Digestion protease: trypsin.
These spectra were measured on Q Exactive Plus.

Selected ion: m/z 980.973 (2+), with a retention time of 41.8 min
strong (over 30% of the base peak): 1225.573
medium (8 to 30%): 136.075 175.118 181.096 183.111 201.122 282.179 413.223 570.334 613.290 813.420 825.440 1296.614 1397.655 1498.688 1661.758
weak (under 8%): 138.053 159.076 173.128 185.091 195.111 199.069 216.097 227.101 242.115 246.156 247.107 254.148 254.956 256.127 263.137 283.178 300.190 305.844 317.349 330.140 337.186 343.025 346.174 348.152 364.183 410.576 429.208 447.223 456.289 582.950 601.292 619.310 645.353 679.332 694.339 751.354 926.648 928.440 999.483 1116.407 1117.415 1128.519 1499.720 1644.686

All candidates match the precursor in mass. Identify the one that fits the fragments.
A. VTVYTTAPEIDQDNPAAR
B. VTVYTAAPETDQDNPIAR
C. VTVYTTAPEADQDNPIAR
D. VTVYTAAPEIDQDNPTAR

VTVYTTAPEADQDNPIAR, labeled C.

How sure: 90%
Assignments:
imm. Y 136.08
a2 173.13
y1 175.12
b2-H2O 183.11
b2 201.12
int PE 227.10
y2 246.16
int VY 263.14
b3-H2O 282.18
b3 300.19
int TVY-H2O 346.17
int TVY 364.18
y4 456.29
y5 570.33
y11^2 613.29
y7 813.42
y8 928.44
y9 999.48
y10 1128.52
y11 1225.57
y12 1296.61
y13 1397.66
y14 1498.69
y15 1661.76